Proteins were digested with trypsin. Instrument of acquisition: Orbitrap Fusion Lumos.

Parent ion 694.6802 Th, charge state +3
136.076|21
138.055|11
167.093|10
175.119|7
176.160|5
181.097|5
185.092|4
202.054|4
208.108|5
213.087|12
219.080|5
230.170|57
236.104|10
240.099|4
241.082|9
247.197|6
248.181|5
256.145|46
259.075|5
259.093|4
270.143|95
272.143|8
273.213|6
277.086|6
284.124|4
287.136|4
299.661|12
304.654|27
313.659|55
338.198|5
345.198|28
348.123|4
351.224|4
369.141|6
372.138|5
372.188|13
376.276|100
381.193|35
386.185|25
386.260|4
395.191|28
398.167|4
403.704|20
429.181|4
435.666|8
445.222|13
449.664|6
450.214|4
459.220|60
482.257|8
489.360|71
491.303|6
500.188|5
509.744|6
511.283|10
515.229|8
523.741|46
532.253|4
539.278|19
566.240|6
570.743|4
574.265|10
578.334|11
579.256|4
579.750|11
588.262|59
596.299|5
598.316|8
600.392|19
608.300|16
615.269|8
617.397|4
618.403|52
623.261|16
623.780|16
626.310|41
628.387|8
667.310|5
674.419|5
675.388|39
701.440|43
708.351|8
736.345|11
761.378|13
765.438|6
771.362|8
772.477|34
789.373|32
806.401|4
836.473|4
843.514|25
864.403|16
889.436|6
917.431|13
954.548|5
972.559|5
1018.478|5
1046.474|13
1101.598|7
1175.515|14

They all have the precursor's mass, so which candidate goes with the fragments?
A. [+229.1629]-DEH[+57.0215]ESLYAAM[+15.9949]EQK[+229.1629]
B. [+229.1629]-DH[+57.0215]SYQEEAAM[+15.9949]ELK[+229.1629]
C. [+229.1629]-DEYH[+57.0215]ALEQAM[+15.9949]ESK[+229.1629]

[+229.1629]-DH[+57.0215]SYQEEAAM[+15.9949]ELK[+229.1629], labeled B. The matched b and y ions number 2 for A, 19 for B and 2 for C.

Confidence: very likely
Assignments:
y1: 376.276
y2: 489.360
y3: 618.403
y4: 765.438
y5: 836.473
b1: 345.198
b2: 539.278
b2++: 270.143
b3: 626.310
b3++: 313.659
b4: 789.373
b4++: 395.191
b5: 917.431
b5++: 459.220
b6: 1046.474
b6++: 523.741
b7: 1175.515
b7++: 588.262
b8++: 623.780
y3-H2O: 600.392
y4-CH4SO: 701.440
y5-CH4SO: 772.477
y6-CH4SO: 843.514
y7-CH4SO: 972.559
y8-CH4SO: 1101.598
b3-H2O: 608.300
b3-H2O++: 304.654
b4-H2O: 771.362
b4-H2O++: 386.185
b5-H2O++: 450.214
b6-NH3++: 515.229
b7-H2O++: 579.256
b7-NH3++: 579.750
b8-NH3++: 615.269
a2: 511.283
a3: 598.316
a4: 761.378
a5: 889.436
a6: 1018.478
int AM[+15.9949]: 219.080
int EE-H2O: 241.082
int M[+15.9949]E-H2O: 259.075
int EE: 259.093
int M[+15.9949]E: 277.086
int AM[+15.9949]E: 348.123
Imm-Y: 136.076
tag ion: 230.170